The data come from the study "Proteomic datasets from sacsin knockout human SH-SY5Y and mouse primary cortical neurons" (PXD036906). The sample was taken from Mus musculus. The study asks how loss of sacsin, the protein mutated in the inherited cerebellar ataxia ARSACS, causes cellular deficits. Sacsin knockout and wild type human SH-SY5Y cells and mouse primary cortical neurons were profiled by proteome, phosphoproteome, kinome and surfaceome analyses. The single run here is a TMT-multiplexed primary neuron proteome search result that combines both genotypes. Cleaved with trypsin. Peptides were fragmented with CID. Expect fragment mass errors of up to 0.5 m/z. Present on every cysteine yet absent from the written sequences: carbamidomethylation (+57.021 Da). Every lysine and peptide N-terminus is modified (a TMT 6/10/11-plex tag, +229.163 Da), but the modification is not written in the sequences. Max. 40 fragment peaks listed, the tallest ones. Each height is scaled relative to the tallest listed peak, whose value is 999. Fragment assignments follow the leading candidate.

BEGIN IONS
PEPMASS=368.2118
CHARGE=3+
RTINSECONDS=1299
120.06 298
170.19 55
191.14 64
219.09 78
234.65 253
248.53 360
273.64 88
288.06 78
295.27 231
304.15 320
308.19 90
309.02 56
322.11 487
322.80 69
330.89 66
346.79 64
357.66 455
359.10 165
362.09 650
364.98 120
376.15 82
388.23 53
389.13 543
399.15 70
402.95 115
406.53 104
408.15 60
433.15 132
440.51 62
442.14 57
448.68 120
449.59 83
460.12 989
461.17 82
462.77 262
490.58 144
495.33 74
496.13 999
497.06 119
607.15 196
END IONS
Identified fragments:
mz,ion
288.06,y2 +IR
389.13,y3 +T
460.12,y4 +A
607.15,y5 +F
304.15,y5^2
359.10,b1 +E
496.13,b2 +H
248.53,b2^2
322.11,b3^2 +F
357.66,b4^2 +A
408.15,b5^2 +T
442.14,y4-18
295.27,y5-18^2
399.15,b5-18^2
362.09,precursor-18^3
120.06,imm F
461.17,y4 13C
497.06,b2 13C
Rank 1: EHFATIR (prob. 98%)
PTMs: only the fixed ones | Molecular formula: C47[13C]4H80N13[15N]O13 | Precursor mass error: +0.2 ppm | Matched intensity: 73% | Source protein: Serine/threonine-protein kinase TAO1 (Taok1, Q5F2E8) | Observed mass: 1101.614 Da